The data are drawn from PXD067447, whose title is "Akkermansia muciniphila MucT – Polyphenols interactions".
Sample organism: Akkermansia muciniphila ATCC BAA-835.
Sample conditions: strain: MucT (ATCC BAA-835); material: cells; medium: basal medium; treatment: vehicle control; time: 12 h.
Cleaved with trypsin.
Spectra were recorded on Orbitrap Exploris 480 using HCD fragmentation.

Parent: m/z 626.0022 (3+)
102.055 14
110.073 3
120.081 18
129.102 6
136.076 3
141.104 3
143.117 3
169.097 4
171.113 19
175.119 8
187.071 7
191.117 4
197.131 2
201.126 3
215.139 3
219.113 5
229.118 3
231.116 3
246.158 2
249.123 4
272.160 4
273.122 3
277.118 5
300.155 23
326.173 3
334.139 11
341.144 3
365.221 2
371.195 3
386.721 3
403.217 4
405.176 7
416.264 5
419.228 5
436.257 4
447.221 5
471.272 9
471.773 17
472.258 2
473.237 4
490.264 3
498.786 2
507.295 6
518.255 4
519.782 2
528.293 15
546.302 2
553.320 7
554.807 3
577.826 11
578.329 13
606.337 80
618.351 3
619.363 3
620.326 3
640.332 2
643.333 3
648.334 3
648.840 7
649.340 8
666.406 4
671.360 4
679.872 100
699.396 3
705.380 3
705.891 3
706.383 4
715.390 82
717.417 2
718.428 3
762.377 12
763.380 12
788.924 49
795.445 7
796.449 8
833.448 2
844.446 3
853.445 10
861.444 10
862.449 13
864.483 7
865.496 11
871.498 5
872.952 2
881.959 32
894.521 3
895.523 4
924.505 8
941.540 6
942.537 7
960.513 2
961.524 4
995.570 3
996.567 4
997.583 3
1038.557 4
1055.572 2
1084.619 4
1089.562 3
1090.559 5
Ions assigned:
mz,ion
175.12,y1
403.22,y3
941.54,y8
471.27,y8++
1055.57,y9
528.29,y9++
577.83,y10++
606.34,y11++
679.87,y12++
715.39,y13++
788.92,y14++
853.45,y15++
881.96,y16++
171.11,b2
300.16,b3
447.22,b4
643.33,y5-NH3
924.51,y8-NH3
1038.56,y9-NH3
519.78,y9-NH3++
671.36,y12-NH3++
706.38,y13-H2O++
844.45,y15-H2O++
872.95,y16-H2O++
143.12,a2
272.16,a3
419.23,a4
620.33,precursor-NH3+++
141.10,internal-PA-CO
169.10,internal-PA
187.07,internal-GE
191.12,internal-FA-CO
215.14,internal-IT
219.11,internal-FA
249.12,internal-EF-CO
277.12,internal-EF
334.14,internal-GEF
405.18,internal-GEFA
102.06,imm E
120.08,imm F
578.33,y10++ M+1
942.54,y8 M+1
Proposed peptide: LGEFAFGVNPAITRPMR
Probability correct: 0.99
Intensity explained: 69%; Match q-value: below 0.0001; From protein: Aminopeptidase (Amuc_1280, B2URM0); Organism: Akkermansia muciniphila; Precursor neutral mass: 1874.985 Da; Residues the ladder does not order: P10-R14, P15-M16